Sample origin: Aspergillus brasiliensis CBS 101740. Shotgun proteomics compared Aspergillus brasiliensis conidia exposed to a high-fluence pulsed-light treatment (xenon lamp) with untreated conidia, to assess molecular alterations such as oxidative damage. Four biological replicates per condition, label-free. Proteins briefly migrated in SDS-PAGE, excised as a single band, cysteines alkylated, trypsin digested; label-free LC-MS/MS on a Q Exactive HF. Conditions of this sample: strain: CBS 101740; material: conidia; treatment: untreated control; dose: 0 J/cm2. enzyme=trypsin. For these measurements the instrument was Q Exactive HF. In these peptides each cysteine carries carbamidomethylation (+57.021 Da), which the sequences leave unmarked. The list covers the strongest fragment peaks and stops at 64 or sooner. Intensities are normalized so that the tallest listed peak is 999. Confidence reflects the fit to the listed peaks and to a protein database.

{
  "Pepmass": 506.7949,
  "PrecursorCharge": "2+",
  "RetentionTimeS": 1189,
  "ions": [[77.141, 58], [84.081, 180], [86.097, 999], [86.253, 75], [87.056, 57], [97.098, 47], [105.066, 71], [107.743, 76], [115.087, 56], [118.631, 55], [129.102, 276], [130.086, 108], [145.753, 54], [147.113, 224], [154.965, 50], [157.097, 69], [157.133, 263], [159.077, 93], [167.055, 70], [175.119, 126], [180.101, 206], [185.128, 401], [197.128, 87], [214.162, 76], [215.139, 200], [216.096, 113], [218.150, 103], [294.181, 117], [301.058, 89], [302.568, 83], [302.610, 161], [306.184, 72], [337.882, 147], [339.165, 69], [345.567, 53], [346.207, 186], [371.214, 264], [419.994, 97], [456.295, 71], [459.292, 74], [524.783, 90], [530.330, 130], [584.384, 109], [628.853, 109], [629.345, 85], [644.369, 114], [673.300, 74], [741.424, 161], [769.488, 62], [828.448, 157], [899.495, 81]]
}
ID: IASPNAIGAAK [99%]
PTMs: none; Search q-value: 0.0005; Observed mass: 1011.575 Da; Residues whose order the peaks leave open: G8-A9
Fragment annotation: y1 = 147.113, y2 = 218.150, y4 = 346.207, y5 = 459.292, y6 = 530.330, y7 = 644.369, y8 = 741.424, y8++ = 371.214, y9 = 828.448, y10 = 899.495, b2 = 185.128, y1-H2O = 129.102, y1-NH3 = 130.086, a2 = 157.133, int AS = 159.077, imm(K-NH3) = 84.081, imm(L/I) = 86.097, imm(N) = 87.056